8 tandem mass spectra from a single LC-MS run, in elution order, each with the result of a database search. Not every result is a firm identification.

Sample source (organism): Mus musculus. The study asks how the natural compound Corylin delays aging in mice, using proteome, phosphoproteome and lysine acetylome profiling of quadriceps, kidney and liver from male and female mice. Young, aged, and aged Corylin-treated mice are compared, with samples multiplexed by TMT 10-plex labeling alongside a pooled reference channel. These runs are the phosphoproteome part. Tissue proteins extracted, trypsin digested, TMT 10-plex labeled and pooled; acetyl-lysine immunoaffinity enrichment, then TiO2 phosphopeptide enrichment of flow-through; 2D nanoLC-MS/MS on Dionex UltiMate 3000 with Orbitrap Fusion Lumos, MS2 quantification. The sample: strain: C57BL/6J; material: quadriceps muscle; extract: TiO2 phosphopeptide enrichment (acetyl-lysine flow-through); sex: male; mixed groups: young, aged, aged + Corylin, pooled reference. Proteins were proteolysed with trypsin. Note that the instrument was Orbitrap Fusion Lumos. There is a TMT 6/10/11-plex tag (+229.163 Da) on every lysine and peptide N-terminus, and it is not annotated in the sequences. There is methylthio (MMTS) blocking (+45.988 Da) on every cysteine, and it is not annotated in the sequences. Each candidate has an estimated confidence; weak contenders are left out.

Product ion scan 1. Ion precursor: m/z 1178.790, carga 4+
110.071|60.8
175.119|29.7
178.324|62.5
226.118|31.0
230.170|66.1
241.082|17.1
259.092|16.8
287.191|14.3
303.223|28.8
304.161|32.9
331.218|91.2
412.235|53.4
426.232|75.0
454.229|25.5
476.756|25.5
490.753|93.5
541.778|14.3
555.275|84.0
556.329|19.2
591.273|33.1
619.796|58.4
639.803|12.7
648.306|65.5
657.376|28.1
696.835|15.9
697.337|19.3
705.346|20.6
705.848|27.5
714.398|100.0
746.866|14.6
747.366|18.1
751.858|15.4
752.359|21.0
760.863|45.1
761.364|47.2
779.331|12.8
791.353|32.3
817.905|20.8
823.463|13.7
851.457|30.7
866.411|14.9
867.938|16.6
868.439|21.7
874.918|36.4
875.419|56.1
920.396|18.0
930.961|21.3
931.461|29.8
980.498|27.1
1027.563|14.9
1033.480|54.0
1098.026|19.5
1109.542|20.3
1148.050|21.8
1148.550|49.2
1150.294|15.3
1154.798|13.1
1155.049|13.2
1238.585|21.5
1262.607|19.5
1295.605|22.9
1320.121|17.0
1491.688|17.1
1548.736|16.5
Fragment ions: 175.119 [y1+ +R]; 304.161 [y2+ +E]; 591.273 [y5+ +ASE]; 791.353 [y7+ +AE]; 920.396 [y8+ +E]; 1033.480 [y9+ +I]; 867.938 [y13++]; 331.218 [b1+ +T]; 556.329 [b4+ +PGA]; 657.376 [b5+ +T]; 714.398 [b6+ +G]; 851.457 [b7+ +H]; 426.232 [b7++]; 980.498 [b8+ +E]; 490.753 [b8++]; 1109.542 [b9+ +E]; 555.275 [b9++]; 1238.585 [b10+ +E]; 619.796 [b10++]; 1295.605 [b11+ +G]; 648.306 [b11++]; 696.835 [b12++ +P]; 760.863 [b13++ +Q]; 874.918 [b15++ +LD]; 930.961 [y15-H3PO4++]; 1148.050 [y19-H3PO4++]; 751.858 [b13-H2O++]; 866.411 [b15-NH3++]; 303.223 [a1+]; 823.463 [a7+]; 226.118 [int PQ]; 241.082 [int EE-H2O]; 259.092 [int EE]; 454.229 [int PQLD]; 110.071 [imm(H)]; 230.170 [whole tag]; 697.337 [b12++ isotope]; 752.359 [b13-H2O++ isotope]; 761.364 [b13++ isotope]; 868.439 [y13++ isotope]; 875.419 [b15++ isotope]; 931.461 [y15-H3PO4++ isotope]; 1148.550 [y19-H3PO4++ isotope]
Interpretation: TPGATGHEEEGPQLDVEDLNTGFEGS(+79.97)KTQDIEAEASEER selected as M+1 (highly likely, 85%) / TPGATGHEEEGPQLDVEDLNTGFEGSKT(+79.97)QDIEAEASEER selected as M+1 (less likely, 10%)
Too few site-determining ions to place the modification firmly.
Chemical formula: C188[13C]8H307N50[15N]2O80P | Source protein: Isoform 2 of Sarcalumenin (Srl, Q7TQ48-1) | Taxon: Mus musculus | Order not shown by the fragments: P2-A4, L14-D15, V16-S26, K27-D30, A33-E34, A35-E37

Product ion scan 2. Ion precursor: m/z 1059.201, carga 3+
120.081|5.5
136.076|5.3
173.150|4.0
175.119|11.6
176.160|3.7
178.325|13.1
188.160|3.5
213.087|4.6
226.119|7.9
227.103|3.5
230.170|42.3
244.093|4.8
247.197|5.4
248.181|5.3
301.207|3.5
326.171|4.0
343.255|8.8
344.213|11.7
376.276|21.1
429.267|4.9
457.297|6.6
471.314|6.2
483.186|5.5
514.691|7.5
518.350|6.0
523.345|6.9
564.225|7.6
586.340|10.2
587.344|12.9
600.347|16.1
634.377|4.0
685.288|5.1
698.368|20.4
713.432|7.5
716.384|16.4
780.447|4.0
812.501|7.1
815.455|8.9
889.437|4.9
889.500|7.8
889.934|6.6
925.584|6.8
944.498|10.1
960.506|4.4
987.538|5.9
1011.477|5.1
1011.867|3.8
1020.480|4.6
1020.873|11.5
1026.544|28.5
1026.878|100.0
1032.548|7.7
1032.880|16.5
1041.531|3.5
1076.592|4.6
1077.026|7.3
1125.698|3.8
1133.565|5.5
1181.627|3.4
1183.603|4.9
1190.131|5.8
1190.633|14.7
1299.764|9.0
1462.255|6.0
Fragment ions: 175.119 [y1+ +R]; 600.347 [y5+]; 713.432 [y6+ +I]; 812.501 [y7+ +V]; 925.584 [y8+ +L]; 1125.698 [y10+ +SL]; 1299.764 [y12+ +SS]; 344.213 [b1+ +N]; 457.297 [b2+ +L]; 716.384 [b5+ +GSD]; 698.368 [b5-H2O+]; 136.076 [imm(Y)]; 230.170 [whole tag]
Interpretation: NLGSDTRY(+79.97)SIQNTDSSSLLVIPQVTR selected as M+2 (less likely, 30%) / NLGSDT(+79.97)RYSIQN(+0.98)TDSSSLLVIPQVTR selected as M+1 (less likely, 25%) / NLGSDT(+79.97)RYSIQ(+0.98)NTDSSSLLVIPQVTR selected as M+1 (less likely, 10%) / NLGSDTRYSIQNT(+79.97)DSSSLLVIPQVTR selected as M+2 (less likely, 10%)

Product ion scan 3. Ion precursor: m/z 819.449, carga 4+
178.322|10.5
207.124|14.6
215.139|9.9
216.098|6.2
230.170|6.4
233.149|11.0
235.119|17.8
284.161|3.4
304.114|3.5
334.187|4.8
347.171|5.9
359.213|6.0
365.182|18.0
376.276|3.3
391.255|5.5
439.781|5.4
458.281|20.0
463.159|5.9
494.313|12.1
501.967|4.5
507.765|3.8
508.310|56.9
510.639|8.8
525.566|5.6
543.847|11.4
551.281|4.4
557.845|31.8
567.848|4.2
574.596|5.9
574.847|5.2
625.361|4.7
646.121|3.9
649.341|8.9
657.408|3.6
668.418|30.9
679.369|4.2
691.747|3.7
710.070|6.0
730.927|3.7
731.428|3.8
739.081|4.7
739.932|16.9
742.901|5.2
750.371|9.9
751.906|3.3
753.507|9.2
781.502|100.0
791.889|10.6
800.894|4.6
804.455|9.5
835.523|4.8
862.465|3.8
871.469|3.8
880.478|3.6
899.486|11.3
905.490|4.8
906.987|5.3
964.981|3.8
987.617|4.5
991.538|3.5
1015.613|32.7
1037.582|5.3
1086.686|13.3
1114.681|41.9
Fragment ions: 233.149 [y2+ +LT]; 359.213 [b1+ +E]; 458.281 [b2+ +V]; 668.418 [b4+ +PL]; 781.502 [b5+ +L]; 1015.613 [b7+ +PH]; 508.310 [b7++]; 1114.681 [b8+ +V]; 557.845 [b8++]; 710.070 [b15+++]; 739.081 [b16+++ +S]; 804.455 [b18+++ +PV]; 905.490 [b21+++ +SDT]; 215.139 [y2-H2O+]; 739.932 [b12-H3PO4++]; 753.507 [a5+]; 987.617 [a7+]; 1086.686 [a8+]; 207.124 [int PH-CO]; 216.098 [int SGA]; 235.119 [int PH]; 284.161 [int SPV]; 304.114 [int SDT]; 334.187 [int PHV]; 463.159 [int PPTS(+79.97)]; 657.408 [int PLLPHV]; 835.523 [int PPKSPV]; 230.170 [whole tag]
Interpretation: EVPLLPHVPPTS(+79.97)PPKSPVSDTLSGALT (more likely than not, 65%) / EVPLLPHVPPT(+79.97)SPPKSPVSDTLSGALT (less likely, 10%) / EVPLLPHVPPTSPPKS(+79.97)PVSDTLSGALT (less likely, 5%)
Too few site-determining ions to place the modification firmly.
Source protein: Nascent polypeptide-associated complex subunit alpha, muscle-specific form (Naca, P70670) | Taxon: Mus musculus

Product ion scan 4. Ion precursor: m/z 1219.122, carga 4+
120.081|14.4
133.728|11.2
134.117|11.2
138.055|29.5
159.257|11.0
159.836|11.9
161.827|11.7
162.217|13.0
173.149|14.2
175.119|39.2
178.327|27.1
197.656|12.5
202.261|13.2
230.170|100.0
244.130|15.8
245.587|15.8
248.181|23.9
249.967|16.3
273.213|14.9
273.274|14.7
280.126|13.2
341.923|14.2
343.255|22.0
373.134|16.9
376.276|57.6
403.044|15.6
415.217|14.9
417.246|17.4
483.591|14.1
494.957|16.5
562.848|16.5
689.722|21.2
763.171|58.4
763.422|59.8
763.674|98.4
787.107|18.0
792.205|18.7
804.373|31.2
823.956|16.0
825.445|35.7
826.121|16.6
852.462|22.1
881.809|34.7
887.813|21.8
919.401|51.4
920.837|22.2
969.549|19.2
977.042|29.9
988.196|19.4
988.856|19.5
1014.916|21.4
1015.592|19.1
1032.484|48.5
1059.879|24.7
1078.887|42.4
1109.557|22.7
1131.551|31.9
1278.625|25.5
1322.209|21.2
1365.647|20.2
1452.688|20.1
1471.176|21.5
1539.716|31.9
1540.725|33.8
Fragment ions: no ion series assigned
Interpretation: unassigned

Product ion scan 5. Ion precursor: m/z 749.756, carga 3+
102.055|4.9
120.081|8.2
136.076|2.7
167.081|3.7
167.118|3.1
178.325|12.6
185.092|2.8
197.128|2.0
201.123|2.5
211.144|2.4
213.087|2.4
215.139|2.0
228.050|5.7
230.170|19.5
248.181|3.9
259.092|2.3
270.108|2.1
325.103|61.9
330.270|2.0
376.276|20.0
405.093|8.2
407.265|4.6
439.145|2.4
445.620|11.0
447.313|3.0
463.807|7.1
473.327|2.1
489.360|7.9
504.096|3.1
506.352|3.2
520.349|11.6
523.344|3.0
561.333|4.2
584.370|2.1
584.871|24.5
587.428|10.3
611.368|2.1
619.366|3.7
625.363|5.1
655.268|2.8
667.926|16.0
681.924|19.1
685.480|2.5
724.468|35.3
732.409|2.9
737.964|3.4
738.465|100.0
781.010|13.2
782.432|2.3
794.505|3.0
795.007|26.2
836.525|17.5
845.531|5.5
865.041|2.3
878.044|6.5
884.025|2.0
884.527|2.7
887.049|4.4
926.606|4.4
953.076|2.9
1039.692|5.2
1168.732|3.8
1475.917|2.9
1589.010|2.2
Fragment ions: no ion series assigned
Interpretation: no confident match

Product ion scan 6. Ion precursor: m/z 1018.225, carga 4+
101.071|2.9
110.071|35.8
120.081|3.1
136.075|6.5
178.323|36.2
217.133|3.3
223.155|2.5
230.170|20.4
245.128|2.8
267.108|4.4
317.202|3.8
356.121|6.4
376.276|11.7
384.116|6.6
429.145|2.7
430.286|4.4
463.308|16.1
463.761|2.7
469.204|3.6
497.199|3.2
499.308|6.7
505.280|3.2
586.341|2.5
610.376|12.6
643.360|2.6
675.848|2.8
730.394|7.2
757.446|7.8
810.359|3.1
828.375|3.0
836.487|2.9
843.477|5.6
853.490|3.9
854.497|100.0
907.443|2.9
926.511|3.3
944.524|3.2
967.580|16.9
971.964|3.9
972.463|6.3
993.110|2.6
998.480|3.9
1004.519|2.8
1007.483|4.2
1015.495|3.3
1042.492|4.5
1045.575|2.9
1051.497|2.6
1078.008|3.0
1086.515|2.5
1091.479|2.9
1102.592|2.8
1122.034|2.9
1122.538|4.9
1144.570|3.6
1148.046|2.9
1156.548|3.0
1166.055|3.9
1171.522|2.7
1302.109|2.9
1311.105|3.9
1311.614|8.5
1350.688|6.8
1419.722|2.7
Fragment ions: 376.276 [y1+ +K]; 463.308 [y2+ +S]; 610.376 [y3+ +F]; 757.446 [y4+ +F]; 854.497 [y5+ +P]; 967.580 [y6+ +L]; 1350.688 [y9+ +PCH]; 675.848 [y9++]; 1148.046 [y18++]; 317.202 [b1+ +S]; 430.286 [b2+ +L]; 828.375 [b6+]; 1042.492 [b8+ +LT]; 223.155 [y2-H2O++]; 836.487 [y5-H2O+]; 499.308 [b3-H3PO4+]; 586.341 [b4-H3PO4+]; 643.360 [b5-H3PO4+]; 730.394 [b6-H3PO4+]; 810.359 [b6-H2O+]; 843.477 [b7-H3PO4+]; 944.524 [b8-H3PO4+]; 1045.575 [b9-H3PO4+]; 1102.592 [b10-H3PO4+]; 1419.722 [b13-H3PO4+]; 907.443 [b16-H3PO4++]; 971.964 [b17-H3PO4++]; 1007.483 [b18-H3PO4++]; 1091.479 [b19-NH3++]; 1086.515 [b20-H3PO4++]; 1122.034 [b21-H3PO4++]; 1311.105 [b24-H3PO4++]; 217.133 [int PF-CO]; 245.128 [int PF]; 267.108 [int EH]; 384.116 [int PCH]; 497.199 [int PCHL]; 505.280 [int LPFF]; 101.071 [imm(Q)]; 110.071 [imm(H)]; 120.081 [imm(F)]; 136.075 [imm(Y)]; 230.170 [whole tag]; 972.463 [b17-H3PO4++ isotope]; 1122.538 [b21-H3PO4++ isotope]; 1311.614 [b24-H3PO4++ isotope]
Interpretation: SLS(+79.97)SGSLTTGSTEQEHQ(+0.98)ASAASYQPCHLPFFSK selected as M+1 (highly likely, 85%)
Chemical formula: C167[13C]8H269N42[15N]2O61PS2 | Source protein: Muscular LMNA-interacting protein (Mlip, Q5FW52) | Taxon: Mus musculus | Order not shown by the fragments: S3-S6, L7-T8, T9-E15, H16-Q24, P25-H27

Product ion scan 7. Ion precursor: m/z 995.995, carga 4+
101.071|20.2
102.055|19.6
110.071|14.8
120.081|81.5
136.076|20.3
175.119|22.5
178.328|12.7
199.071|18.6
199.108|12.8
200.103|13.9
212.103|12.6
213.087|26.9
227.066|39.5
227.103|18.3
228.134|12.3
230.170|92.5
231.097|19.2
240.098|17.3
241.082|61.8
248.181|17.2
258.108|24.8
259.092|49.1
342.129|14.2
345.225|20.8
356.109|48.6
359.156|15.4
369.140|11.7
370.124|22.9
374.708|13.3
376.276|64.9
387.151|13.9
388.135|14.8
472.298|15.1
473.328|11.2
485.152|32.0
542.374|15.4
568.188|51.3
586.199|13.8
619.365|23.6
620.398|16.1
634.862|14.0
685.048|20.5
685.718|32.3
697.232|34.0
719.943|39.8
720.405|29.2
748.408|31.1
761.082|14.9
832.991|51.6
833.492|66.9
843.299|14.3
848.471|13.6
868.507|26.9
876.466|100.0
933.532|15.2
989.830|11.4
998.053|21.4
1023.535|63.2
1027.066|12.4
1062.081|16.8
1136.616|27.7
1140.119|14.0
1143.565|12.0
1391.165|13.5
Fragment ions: 175.119 [y1+ +R]; 345.225 [y3+ +GL]; 720.405 [y6+ +FVE]; 472.298 [b2+ +IE]; 619.365 [b3+ +F]; 748.408 [b4+ +E]; 876.466 [b5+ +Q]; 1023.535 [b6+ +F]; 1136.616 [b7+ +L]; 848.471 [a5+]; 101.071 [imm(Q)]; 102.055 [imm(E)]; 120.081 [imm(F)]; 136.076 [imm(Y)]; 230.170 [whole tag]
Interpretation: IEFEQFLPMM(+15.99)QAISNNKDQGGYEDFVEGLR selected as M+1 (less likely, 35%) / IEFEQFLPM(+15.99)MQAISNNKDQGGYEDFVEGLR selected as M+1 (less likely, 35%) / IEFEQFLPMM(+15.99)QAISN(+0.98)NKDQGGYEDFVEGLR (less likely, 10%) / IEFEQFLPMM(+15.99)QAISNN(+0.98)KDQGGYEDFVEGLR (less likely, 5%)
Source protein: Myosin light chain 1/3, skeletal muscle isoform (Myl1, P05977) | Taxon: Mus musculus

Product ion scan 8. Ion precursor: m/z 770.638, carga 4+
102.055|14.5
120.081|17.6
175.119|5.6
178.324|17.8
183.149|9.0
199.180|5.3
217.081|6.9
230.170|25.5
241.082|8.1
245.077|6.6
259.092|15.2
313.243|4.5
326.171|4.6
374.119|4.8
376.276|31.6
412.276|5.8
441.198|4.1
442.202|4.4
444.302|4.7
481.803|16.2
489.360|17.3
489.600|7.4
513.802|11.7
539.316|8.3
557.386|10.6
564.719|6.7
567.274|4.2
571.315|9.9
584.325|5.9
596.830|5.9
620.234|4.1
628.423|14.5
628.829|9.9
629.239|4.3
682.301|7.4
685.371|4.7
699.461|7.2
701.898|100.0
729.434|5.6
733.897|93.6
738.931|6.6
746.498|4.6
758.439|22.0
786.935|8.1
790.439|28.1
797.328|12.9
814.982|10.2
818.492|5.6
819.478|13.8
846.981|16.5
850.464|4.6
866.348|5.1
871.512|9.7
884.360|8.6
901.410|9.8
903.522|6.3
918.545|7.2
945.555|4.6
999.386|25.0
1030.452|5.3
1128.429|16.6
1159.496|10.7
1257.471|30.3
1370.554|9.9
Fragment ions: 175.119 [y1+ +R]; 513.802 [y6++]; 571.315 [y7++ +D]; 628.829 [y8++ +D]; 685.371 [y9++ +I]; 733.897 [y10++ +P]; 489.600 [y10+++]; 790.439 [y11++ +L]; 846.981 [y12++ +L]; 903.522 [y13++ +L]; 567.274 [b3+ +S(+79.97)LG]; 682.301 [b4+ +D]; 481.803 [y6-CH4SO++]; 539.316 [y7-CH4SO++]; 596.830 [y8-CH4SO++]; 701.898 [y10-CH4SO++]; 758.439 [y11-CH4SO++]; 814.982 [y12-CH4SO++]; 412.276 [b2-H3PO4+]; 584.325 [b4-H3PO4+]; 326.171 [int PID]; 374.119 [int DEE]; 441.198 [int PIDD]; 102.055 [imm(E)]; 230.170 [whole tag]
Interpretation: S(+79.97)LGDMSDEELLLPIDDYLAM(+15.99)KR selected as M+1 (almost certain, 99%)
Chemical formula: C125[13C]8H219N28[15N]2O46PS2 | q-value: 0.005 | Source protein: Titin (Ttn, A2ASS6) | Taxon: Mus musculus | Order not shown by the fragments: S1-G3, M5-E9, Y17-K21